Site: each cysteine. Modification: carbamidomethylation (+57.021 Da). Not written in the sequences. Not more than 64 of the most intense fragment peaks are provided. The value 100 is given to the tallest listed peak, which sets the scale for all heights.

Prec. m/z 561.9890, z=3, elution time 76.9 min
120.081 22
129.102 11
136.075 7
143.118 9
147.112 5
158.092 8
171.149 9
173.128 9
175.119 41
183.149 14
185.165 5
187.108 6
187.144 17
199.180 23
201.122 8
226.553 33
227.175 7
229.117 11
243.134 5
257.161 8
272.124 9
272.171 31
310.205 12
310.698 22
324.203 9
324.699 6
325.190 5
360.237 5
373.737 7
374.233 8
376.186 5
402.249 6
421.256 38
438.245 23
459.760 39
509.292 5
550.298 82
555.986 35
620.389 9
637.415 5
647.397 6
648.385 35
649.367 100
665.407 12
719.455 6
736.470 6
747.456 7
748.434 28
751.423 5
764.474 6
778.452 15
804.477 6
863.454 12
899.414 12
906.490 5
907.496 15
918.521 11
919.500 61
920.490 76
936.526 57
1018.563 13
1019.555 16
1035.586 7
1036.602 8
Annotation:
175.119 → y1 +R
421.256 → y3 +FV
550.298 → y4 +E
649.367 → y5 +V
325.190 → y5++
748.434 → y6 +V
863.454 → y7 +D
920.490 → y8 +G
1019.555 → y9 +V
778.452 → y14++
665.407 → b6
764.474 → b7 +V
936.526 → b9 +GD
1035.586 → b10 +V
257.161 → y2-NH3
438.245 → b4-NH3
647.397 → b6-H2O
648.385 → b6-NH3
324.203 → b6-H2O++
324.699 → b6-NH3++
747.456 → b7-NH3
373.737 → b7-H2O++
374.233 → b7-NH3++
804.477 → b8-NH3
402.249 → b8-H2O++
918.521 → b9-H2O
919.500 → b9-NH3
459.760 → b9-H2O++
1018.563 → b10-NH3
509.292 → b10-H2O++
158.092 → a2
637.415 → a6
555.986 → p-H2O+++
201.122 → VE-CO internal
229.117 → VE internal
272.124 → VGD internal
376.186 → VEF internal
120.081 → immonium F
Peptide call: QGIRPIVGDVVEFVR, 0.99
Modified residues: none | Molecular formula: C76H126N22O21 | Error: -1.0 ppm | Intensity explained: 74% | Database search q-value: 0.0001 | Taxon: Fervidobacterium pennivorans | Precursor neutral mass: 1682.945 Da | Order not fixed by the main ion series: G2-I6, F13-V14

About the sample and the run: Origin (species): Fervidobacterium pennivorans DSM 9078. Cleaved with trypsin. Run on Orbitrap Exploris 480.